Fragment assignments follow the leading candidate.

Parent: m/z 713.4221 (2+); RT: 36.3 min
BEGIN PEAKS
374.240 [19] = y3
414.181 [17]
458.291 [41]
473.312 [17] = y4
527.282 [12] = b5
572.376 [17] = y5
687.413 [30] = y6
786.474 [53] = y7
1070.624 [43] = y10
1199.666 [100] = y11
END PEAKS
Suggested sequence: IIEGNIVDVVNIK, probability 0.99
Chemical formula: C64H112N16O20
Error: +4.0 ppm
Backbone bonds with an ion: 8 of 12
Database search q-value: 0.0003
Measured neutral mass: 1424.830 Da

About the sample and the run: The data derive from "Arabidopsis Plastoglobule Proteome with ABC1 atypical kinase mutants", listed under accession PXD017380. Biological source: Arabidopsis thaliana. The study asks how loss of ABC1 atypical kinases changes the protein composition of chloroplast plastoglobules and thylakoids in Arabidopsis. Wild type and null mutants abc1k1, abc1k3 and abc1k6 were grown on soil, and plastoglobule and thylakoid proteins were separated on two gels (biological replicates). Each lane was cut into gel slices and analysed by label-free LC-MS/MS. Sample conditions: strain: Col-0; time: 2.5 weeks growth; medium: soil, 16 hour photoperiod. Digestion enzyme: trypsin. Spectrometer: Q Exactive.